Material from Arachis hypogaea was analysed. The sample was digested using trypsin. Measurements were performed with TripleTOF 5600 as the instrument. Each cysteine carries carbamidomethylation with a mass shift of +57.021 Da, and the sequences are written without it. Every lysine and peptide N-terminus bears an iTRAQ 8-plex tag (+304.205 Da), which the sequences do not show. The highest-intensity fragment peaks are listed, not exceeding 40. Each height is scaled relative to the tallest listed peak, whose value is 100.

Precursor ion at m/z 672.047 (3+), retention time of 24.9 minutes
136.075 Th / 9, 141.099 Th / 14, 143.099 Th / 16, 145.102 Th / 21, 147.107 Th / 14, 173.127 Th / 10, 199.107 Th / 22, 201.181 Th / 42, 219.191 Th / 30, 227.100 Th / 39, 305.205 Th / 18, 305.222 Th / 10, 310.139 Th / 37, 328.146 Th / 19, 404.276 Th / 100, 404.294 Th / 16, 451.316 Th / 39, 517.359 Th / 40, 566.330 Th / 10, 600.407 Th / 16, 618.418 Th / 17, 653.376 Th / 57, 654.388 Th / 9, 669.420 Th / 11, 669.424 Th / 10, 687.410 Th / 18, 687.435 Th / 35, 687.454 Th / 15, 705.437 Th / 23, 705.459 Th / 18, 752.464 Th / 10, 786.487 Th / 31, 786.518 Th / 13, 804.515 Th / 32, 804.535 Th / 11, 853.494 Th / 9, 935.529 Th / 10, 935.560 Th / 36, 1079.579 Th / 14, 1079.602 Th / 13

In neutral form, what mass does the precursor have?
With 1.00728 as the proton mass, (m/z − 1.00728) × 3 = 2013.119 Da.

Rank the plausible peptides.
VITSVMPETVSDK
Certainty: 0.99

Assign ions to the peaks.
int. PE-CO at 199.107, int. PE at 227.100, b_1 at 404.276, y_1 at 451.316, b_2 at 517.359, b_3-H2O at 600.407, b_3 at 618.418, y_3 at 653.376, b_4-H2O at 687.435, b_4 at 705.437, b_5-H2O at 786.518, b_5 at 804.515, y_5 at 853.494, b_6 at 935.560, y_7 at 1079.579

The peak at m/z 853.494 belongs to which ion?
mz=853.494; ion=y_5; description=the last 5 residues (TVSDK), charge 1+

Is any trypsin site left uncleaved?
No, none.

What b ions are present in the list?
b1, b2, b3, b4, b5 and b6.

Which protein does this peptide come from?
Uncharacterized protein (Ahy_B02g060824, A0A445AJK4), residues 120 to 132; it is shared, with other genes numbering 1.